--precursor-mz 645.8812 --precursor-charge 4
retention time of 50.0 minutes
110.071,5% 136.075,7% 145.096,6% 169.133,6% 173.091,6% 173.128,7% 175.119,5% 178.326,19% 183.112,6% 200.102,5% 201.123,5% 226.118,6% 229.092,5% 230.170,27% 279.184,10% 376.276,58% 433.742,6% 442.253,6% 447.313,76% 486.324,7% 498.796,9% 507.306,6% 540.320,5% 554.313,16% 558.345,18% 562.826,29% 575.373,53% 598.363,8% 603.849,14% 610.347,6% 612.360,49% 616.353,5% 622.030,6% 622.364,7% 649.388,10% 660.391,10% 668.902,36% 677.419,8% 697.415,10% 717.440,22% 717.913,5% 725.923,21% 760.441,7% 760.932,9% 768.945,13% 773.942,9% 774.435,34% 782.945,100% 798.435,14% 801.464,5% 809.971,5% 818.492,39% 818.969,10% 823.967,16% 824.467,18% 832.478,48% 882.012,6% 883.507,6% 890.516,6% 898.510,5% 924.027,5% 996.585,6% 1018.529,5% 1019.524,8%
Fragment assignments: 376.28: y1+, 447.31: y2+, 575.37: y3+, 717.44: y5+, 818.49: y6+, 486.32: b2+, 649.39: b3+, 883.51: b5+, 442.25: b5++, 996.59: b6+, 498.80: b6++, 562.83: b7++, 612.36: b8++, 668.90: b9++, 697.42: b10++, 725.92: b11++, 782.95: b12++, 832.48: b13++, 882.01: b14++, 622.03: b15+++, 558.35: y3-NH3+, 801.46: y6-NH3+, 433.74: b5-NH3++, 554.31: b7-NH3++, 603.85: b8-NH3++, 660.39: b9-NH3++, 773.94: b12-H2O++, 774.44: b12-NH3++, 823.97: b13-NH3++, 924.03: b15-NH3++, 145.10: TA-CO internal, 173.09: TA internal, 173.13: VT-CO internal, 183.11: VT-H2O internal, 200.10: AQ internal, 201.12: VT internal, 229.09: GGN internal, 110.07: H immonium, 136.08: Y immonium, 230.17: cleaved tag, 622.36: b15+++ 13C, 824.47: b13-NH3++ 13C
Leading candidate: QK[TMT6plex]YPHLQVIGGNVVTAAQAK[TMT6plex]
Est. probability: 0.95
Mods: a TMT 6/10/11-plex tag on K2 and a TMT 6/10/11-plex tag on K20 | Theoretical neutral mass: 2579.4953 Da | Precursor mass error: +0.1 ppm | Intensity explained: 83% | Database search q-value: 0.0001 | Protein: Inosine-5'-monophosphate dehydrogenase 1 (IMPDH1, P20839) | Neutral mass: 2579.496 Da

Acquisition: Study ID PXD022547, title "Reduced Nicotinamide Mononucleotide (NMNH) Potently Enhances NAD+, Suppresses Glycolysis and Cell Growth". Species: Homo sapiens. Sample details: material: cultured cells. Digestion was done with trypsin. Fragmentation was carried out by HCD, with Orbitrap Fusion Lumos as the instrument.